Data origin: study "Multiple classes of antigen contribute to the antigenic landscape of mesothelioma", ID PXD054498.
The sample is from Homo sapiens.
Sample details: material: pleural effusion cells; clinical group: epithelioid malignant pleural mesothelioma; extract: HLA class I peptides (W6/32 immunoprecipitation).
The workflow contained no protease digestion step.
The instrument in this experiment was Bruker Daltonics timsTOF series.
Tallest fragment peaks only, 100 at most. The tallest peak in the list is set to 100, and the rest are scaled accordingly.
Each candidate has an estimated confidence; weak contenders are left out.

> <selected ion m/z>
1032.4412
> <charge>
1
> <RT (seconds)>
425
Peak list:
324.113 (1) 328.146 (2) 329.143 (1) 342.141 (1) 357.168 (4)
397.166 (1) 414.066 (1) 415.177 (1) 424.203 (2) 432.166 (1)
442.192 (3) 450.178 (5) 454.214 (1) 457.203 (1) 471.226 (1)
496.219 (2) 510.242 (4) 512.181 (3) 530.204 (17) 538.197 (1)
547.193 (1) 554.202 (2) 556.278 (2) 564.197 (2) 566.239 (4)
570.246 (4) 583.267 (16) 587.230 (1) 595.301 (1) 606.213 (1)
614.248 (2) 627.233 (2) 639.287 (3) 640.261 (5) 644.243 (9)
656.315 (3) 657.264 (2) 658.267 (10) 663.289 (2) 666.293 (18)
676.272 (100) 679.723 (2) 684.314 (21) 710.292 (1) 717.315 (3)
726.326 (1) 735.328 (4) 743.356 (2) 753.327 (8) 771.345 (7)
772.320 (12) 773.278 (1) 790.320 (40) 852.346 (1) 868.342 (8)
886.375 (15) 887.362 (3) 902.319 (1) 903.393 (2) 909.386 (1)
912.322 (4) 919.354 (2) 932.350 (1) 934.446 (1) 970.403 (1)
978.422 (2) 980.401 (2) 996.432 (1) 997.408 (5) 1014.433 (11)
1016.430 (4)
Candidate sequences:
1) IENPETSDQ 0.99
Formula: C41H65N11O20
Calculated mass: 1031.4407 Da
Bond coverage: 7 of 8
Protein: Glycophorin-A (GYPA, P02724)
Residues: 142-150
Observed mass: 1031.434 Da
Residues whose order the peaks leave open: P4-E5
Peaks accounted for: internal PET = 328.146 | internal PETS = 415.177 | y4-H2O = 432.166 | internal NPET = 442.192 | y4 = 450.178 | internal PETSD = 530.204 | b5-NH3 = 566.239 | b5 = 583.267 | a6 = 656.315 | y6-H2O = 658.267 | y6 = 676.272 | b6 = 684.314 | a7 = 743.356 | b7-H2O = 753.327 | b7 = 771.345 | y7 = 790.320 | b8 = 886.375 | y8-NH3 = 902.319 | y8 = 919.354 | parent-H2O = 1014.433